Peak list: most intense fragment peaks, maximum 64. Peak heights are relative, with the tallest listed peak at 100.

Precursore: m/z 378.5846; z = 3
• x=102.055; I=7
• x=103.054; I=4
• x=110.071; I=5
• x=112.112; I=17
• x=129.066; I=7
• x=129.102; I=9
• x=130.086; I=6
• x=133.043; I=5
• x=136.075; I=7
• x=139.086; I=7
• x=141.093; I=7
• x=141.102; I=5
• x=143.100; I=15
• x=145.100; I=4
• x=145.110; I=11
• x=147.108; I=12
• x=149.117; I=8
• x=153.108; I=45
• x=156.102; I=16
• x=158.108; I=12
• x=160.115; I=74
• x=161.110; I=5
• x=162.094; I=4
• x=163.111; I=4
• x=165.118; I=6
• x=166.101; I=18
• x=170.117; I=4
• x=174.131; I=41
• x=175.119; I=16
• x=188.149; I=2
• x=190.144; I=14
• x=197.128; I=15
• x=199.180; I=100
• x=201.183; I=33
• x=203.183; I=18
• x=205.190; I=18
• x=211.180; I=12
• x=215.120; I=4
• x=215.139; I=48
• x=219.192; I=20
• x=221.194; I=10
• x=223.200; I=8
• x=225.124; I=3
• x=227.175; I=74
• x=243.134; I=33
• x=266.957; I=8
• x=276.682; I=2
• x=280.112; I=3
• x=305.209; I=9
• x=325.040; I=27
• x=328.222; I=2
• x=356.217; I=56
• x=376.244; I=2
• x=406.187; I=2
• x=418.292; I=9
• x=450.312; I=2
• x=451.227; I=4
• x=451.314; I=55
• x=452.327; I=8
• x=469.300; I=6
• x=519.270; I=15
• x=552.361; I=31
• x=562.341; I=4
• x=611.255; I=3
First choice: LLELLTK(itraq8) 45%; alternatively ILEIITK(itraq8) 45%
The sequence fits with Ile and with Leu.
Neutral mass: 1132.732 Da
Ion assignments (top candidate): {"102.055": "Imm-E", "199.180": "a2+", "227.175": "b2+", "276.682": "y2++", "305.209": "cleaved tag", "328.222": "a3+", "356.217": "b3+", "451.314": "y1+", "469.300": "b4+", "552.361": "y2+"}

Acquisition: For digestion, trypsin was used. The mass spectrometer used for acquisition was Q Exactive.